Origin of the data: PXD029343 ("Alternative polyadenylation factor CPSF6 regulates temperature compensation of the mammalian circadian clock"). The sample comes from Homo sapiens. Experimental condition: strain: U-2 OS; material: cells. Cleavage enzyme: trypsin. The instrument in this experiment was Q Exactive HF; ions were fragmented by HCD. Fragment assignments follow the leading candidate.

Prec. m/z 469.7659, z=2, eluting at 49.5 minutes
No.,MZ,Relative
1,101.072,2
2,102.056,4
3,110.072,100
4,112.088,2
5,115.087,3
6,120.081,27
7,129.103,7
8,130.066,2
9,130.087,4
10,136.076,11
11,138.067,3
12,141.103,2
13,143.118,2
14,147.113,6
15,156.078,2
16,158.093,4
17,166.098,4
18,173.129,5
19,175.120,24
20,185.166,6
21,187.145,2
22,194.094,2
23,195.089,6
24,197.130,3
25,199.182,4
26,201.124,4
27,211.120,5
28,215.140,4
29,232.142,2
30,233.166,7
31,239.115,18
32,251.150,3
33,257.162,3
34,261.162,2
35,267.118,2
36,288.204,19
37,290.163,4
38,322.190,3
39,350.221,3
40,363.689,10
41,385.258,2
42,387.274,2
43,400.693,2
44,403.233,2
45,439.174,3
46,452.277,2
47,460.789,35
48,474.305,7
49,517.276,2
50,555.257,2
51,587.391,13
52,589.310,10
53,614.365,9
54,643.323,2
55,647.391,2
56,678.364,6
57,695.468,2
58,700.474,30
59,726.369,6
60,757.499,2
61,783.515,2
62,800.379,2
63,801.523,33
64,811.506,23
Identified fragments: y1 at 175.120, y2 at 288.204, y3 at 403.233, y4 at 589.310, y5 at 726.369, y5^2 at 363.689, b3 at 350.221, y1-17 at 158.093, a2 at 185.166, internal HWD at 439.174, Imm-H at 110.072, Imm-R-17 at 112.088
Best match: VLHWDLR
How sure: 99%
Mods: none
Chemical formula: C44H67N13O10
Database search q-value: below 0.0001
Taxon: Homo sapiens
Observed mass: 937.517 Da
Residues whose order the peaks leave open: V1-L2